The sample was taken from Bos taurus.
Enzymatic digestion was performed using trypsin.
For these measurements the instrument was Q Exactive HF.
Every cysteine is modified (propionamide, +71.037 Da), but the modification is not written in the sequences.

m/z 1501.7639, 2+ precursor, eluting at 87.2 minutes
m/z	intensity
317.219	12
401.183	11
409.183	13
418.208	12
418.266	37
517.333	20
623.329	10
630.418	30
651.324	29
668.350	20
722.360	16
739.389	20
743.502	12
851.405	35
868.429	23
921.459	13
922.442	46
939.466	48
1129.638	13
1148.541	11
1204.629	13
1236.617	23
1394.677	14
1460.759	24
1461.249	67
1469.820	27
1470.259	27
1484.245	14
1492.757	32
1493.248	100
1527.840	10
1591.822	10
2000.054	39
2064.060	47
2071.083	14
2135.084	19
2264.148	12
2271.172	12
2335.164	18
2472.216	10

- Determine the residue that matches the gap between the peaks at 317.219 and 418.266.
  The step is 101.047; threonine (T) has residue mass 101.048 and matches it.

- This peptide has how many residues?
  Its length is 27 residues.

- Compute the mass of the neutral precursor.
  The neutral mass is 3001.513 Da, from (m/z − 1.00728) × 2.

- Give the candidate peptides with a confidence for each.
    QFAAIHAEAPEFVEM(ox)SVEQEILVTGIK - 99%

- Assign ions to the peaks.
  317.219 → y3
401.183 → b4-NH3
409.183 → int. HAEA
418.208 → b4
418.266 → y4
517.333 → y5
630.418 → y6
651.324 → b6-NH3
668.350 → b6
722.360 → b7-NH3
739.389 → b7
743.502 → y7
851.405 → b8-NH3
868.429 → b8
921.459 → b9-H2O
922.442 → b9-NH3
939.466 → b9
1129.638 → y10
1148.541 → b11-NH3
1236.617 → y22 2+
1394.677 → b13-NH3
1492.757 → precursor-H2O 2+
1493.248 → precursor-NH3 2+
1591.822 → y14
2000.054 → y18-CH4SO
2064.060 → y18
2071.083 → y19-CH4SO
2135.084 → y19
2264.148 → y20
2271.172 → y21-CH4SO
2335.164 → y21
2472.216 → y22

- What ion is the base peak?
  m/z 1493.248, ion precursor-NH3 2+, the whole peptide after loss of ammonia.

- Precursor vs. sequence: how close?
  Error in ppm: +0.9 (calculated m/z 1501.7626).

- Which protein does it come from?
  ATP synthase F(1) complex catalytic subunit beta, mitochondrial (ATP5F1B, P00829), residues 162 to 188.

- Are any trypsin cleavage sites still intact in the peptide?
  It has none.